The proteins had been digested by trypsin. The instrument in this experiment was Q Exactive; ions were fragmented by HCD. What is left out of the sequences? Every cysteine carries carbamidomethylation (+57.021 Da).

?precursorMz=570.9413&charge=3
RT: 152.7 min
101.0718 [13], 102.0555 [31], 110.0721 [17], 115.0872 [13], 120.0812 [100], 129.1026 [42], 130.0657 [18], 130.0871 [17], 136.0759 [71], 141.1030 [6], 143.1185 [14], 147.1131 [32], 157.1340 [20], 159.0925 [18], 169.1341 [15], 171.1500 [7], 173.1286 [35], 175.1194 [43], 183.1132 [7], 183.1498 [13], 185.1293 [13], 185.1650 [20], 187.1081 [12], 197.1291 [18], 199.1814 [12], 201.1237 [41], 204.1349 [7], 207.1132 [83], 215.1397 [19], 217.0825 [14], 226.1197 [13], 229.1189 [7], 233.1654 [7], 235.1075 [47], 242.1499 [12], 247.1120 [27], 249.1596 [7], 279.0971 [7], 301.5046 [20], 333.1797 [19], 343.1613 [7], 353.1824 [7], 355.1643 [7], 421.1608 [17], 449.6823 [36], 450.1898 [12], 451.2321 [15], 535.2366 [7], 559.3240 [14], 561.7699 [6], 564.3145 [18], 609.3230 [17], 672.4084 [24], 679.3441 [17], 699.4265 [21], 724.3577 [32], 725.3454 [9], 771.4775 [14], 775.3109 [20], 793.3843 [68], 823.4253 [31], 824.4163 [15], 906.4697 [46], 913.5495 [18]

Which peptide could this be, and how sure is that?
LM[+15.9949]CPQEIVDYIADK [firm]

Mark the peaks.
101.0718,immonium Q
102.0555,immonium E
129.1026,y1-H2O
130.0871,y1-NH3
136.0759,immonium Y
147.1131,y1
197.1291,b2-CH4SO
333.1797,y3
421.1608,b3
609.3230,y5
724.3577,y6
775.3109,b6
823.4253,y7

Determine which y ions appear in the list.
y1, y3, y5, y6 and y7.

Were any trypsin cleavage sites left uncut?
Missed sites: 0.